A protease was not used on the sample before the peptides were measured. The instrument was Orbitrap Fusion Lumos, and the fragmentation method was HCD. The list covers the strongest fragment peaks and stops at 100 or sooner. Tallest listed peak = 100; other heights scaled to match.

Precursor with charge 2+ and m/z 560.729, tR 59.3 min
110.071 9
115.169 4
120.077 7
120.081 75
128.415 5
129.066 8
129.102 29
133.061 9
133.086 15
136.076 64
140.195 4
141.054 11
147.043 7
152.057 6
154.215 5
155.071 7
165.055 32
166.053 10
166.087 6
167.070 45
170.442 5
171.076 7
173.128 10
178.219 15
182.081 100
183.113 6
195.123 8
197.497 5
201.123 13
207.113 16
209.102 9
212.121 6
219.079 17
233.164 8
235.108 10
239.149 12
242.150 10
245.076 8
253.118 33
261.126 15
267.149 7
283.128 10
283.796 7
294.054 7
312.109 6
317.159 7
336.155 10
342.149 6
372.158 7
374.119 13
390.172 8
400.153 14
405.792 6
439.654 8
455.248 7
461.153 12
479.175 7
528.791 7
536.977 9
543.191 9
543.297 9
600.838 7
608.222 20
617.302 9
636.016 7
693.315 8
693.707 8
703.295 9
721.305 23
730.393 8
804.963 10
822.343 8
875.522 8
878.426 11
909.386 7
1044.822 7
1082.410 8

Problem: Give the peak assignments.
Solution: y1 at 182.08, y2 at 253.12, y3 at 400.15, b2 at 235.11, b4 at 479.18, b5 at 608.22, b6 at 721.31, y3-CH4SO at 336.16, y8-CH4SO at 909.39, b6-H2O at 703.30, a2 at 207.11, int. EIM[+15.9949]-H2O at 372.16, int. DEE at 374.12, int. EIM[+15.9949] at 390.17, int. SDEE at 461.15, Imm-F at 120.08, Imm-Y at 136.08

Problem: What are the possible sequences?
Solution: FSDEEIM[+15.9949]AY
Certainty: almost certain, 99%